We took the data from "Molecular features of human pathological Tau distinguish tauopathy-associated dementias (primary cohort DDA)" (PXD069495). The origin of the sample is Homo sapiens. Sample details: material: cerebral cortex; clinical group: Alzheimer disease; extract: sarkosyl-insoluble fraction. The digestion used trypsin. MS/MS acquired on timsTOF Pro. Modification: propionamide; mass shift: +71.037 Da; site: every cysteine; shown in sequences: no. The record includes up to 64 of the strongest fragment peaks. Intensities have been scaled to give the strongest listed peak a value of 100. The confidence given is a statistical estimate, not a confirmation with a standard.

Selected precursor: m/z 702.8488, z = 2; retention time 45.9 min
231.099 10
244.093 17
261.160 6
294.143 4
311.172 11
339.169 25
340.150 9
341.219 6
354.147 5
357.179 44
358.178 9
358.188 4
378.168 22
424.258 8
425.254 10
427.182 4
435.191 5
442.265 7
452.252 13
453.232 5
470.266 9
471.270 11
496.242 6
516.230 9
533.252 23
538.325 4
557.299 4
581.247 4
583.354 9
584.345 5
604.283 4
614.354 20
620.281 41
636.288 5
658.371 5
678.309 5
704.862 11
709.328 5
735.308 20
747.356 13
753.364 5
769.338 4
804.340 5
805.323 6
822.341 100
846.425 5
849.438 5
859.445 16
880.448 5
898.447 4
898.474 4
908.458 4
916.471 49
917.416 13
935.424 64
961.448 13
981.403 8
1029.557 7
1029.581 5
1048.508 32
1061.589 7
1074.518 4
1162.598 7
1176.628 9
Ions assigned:
- y4, 533.252
- y5, 620.281
- y6, 735.308
- y7, 822.341
- y8, 935.424
- y9, 1048.508
- b2, 244.093
- b3, 357.179
- b4, 470.266
- b5, 583.354
- y4-NH3, 516.230
- y7-H2O, 804.340
- y7-NH3, 805.323
- y8-H2O, 917.416
- b3-H2O, 339.169
- b3-NH3, 340.150
- b4-H2O, 452.252
- b4-NH3, 453.232
- a4, 442.265
- int. NLL, 341.219
Proposed peptide: ENLLLSDSPSCR [confident, 99%]
Theoretical neutral mass: 1403.6715 Da; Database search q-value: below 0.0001; Protein's organism: Homo sapiens; Order taken from the database: E1-N2, P9-R12